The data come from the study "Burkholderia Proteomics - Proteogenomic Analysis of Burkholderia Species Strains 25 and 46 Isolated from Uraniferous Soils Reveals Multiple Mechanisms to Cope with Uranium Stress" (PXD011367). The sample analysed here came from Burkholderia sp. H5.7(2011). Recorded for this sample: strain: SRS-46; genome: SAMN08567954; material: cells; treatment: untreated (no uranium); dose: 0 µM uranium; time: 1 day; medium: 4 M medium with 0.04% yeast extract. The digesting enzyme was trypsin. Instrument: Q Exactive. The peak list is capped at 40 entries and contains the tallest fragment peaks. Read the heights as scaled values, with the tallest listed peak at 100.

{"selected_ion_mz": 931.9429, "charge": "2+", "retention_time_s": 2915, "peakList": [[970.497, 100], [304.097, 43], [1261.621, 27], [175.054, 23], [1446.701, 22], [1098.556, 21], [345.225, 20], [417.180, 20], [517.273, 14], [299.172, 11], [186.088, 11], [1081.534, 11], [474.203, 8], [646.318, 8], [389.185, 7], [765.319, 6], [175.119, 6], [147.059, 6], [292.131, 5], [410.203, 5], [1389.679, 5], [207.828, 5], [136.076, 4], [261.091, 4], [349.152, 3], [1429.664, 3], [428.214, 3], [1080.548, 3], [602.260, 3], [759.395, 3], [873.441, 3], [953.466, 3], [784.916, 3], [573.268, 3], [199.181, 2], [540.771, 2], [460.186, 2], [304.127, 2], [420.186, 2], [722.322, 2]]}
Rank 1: [Carbamyl]-MEIGQYQPNLEGDGLR
Reliability: fairly confident, 90%
Close rivals: nothing close
Precursor mass error: +4.5 ppm | Bonds covered: 13 of 15 | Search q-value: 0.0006 | Neutral mass: 1861.871 Da | Stretches of unproven order: G12-D13, G14-L15
Fragment assignments: {"136.076": "Imm-Y", "147.059": "a1", "175.054": "b1", "175.119": "y1", "186.088": "GQ internal", "292.131": "QY internal", "299.172": "IGQ internal", "304.097": "b2", "345.225": "y3", "349.152": "GQY internal", "389.185": "a3", "417.180": "b3", "420.186": "QYQ internal", "428.214": "EIGQ internal", "474.203": "b4", "517.273": "y5", "540.771": "y10-H2O++", "602.260": "b5", "646.318": "y6", "759.395": "y7", "765.319": "b6", "873.441": "y8", "953.466": "y9-NH3", "970.497": "y9", "1080.548": "y10-H2O", "1081.534": "y10-NH3", "1098.556": "y10", "1261.621": "y11", "1389.679": "y12", "1429.664": "y13-NH3", "1446.701": "y13"}